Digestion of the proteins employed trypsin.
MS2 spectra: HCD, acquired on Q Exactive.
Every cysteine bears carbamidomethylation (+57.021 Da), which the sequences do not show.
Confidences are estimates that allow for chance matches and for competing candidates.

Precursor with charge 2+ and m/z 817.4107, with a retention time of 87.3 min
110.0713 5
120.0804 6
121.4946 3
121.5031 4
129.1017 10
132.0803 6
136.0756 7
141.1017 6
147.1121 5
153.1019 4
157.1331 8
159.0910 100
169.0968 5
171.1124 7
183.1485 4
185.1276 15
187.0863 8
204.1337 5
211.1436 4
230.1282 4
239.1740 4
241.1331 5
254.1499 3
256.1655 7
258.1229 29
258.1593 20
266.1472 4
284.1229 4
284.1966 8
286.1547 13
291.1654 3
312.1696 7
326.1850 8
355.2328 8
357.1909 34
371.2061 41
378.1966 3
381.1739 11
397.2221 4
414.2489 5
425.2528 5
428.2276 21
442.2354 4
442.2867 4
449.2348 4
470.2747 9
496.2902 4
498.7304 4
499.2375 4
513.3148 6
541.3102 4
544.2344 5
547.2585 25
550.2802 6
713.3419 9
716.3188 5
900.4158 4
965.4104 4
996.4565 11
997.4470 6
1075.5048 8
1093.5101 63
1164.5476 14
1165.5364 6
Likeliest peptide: IAWVAPPADYTASSGK
Probability: 0.99
Chemical formula: C75H112N18O23 | Precursor mass error: -4.8 ppm | Intensity explained: 78% | Cleavages seen: 12 of 15 | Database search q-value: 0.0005 | Precursor neutral mass: 1632.807 Da
Ions assigned:
159.0910 imm(W)
1093.5101 y11
371.2061 b3
357.1909 int(AWV)
258.1229 int(AW)
547.2585 y11++
428.2276 int(AWVA)
258.1593 int(WV-CO)
185.1276 b2
1164.5476 y12
286.1547 int(WV)
381.1739 int(PPAD)
996.4565 y10
129.1017 y1-H2O
713.3419 y7
470.2747 b4
157.1331 a2
1075.5048 y11-H2O
171.1124 int(VA)
136.0756 imm(Y)
513.3148 a5
550.2802 y6
141.1017 int(AP-CO)
147.1121 y1
169.0968 int(AP)
204.1337 y2
544.2344 int(PPADY)
284.1229 int(PAD)
266.1472 int(APP)
449.2348 y5
230.1282 int(AW-CO)
498.7304 y10++
541.3102 b5
291.1654 y3
378.1966 y4